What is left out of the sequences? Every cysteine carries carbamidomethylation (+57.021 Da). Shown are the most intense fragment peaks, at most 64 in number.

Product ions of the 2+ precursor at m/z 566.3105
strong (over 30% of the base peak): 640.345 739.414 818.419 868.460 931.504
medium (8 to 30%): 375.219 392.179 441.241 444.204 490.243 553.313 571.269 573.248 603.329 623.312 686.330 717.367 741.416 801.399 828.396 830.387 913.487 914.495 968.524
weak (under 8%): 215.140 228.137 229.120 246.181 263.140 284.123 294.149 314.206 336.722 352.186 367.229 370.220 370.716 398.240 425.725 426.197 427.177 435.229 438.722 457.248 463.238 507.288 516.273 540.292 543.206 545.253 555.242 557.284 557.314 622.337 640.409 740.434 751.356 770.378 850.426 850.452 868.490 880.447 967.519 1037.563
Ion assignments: 818.419 -> y7, 931.504 -> y8, 603.329 -> y5, 717.367 -> y6, 913.487 -> y8-H2O, 444.204 -> internal-TNLD, 375.219 -> y3, 490.243 -> y4, 801.399 -> y7-NH3, 967.519 -> b9-H2O, 246.181 -> y2, 314.206 -> b3, 457.248 -> y8-H2O++, 557.314 -> parent-H2O++
Rank 1: SLLTNLDEVK, probability 0.99
PTMs: none | Elemental formula: C49H86N12O18 | Calculated monoisotopic mass: 1130.6183 Da | Matched intensity: 37% | Cleavages seen: 7 of 9 | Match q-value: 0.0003 | Protein match: Programmed cell death 6-interacting protein (PDCD6IP, E1BKM4) | Species: Bos taurus | Measured neutral mass: 1130.606 Da

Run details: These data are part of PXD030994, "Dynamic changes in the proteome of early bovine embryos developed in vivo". Taxonomy: Bos taurus. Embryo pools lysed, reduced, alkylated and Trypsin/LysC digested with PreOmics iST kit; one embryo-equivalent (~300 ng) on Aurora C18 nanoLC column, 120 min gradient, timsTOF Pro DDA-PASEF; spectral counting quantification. Sample conditions: strain: Holstein (donor dams); material: pooled embryos; setting: developed in vivo; time: 8-12 cell stage. Protease used: trypsin. Instrument: timsTOF Pro.